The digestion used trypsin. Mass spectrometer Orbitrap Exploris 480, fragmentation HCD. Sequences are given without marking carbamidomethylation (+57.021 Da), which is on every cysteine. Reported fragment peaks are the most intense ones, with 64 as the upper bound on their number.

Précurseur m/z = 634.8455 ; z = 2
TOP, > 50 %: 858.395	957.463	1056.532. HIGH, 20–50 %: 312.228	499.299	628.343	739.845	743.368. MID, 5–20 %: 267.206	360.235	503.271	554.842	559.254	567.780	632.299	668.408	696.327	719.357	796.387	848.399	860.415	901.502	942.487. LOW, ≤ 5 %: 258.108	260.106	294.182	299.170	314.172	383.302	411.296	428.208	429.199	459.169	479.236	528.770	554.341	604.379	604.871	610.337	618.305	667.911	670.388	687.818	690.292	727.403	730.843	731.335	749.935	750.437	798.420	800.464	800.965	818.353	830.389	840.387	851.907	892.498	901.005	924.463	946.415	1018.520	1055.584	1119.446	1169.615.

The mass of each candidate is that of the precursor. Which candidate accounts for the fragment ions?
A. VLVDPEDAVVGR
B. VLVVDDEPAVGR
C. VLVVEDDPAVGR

Answer: B

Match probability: 99%
Annotated peaks:
312.228  b3+
314.172  VVD internal
383.302  a4+
411.296  b4+
429.199  VVDD internal
459.169  VDDE internal
479.236  y9++
499.299  y5+
528.770  y10++
610.337  y6-H2O+
628.343  y6+
743.368  y7+
840.387  y8-H2O+
858.395  y8+
957.463  y9+
1056.532  y10+
1169.615  y11+
Probably mixed in: VAQEMMQQISQEETTGDRDGKR, charge 4, m/z 635.05; its peaks: b3+ 299.170, y3+ 360.235, b5+ 559.254, b6+ 690.292, b7+ 818.353, b8+ 946.415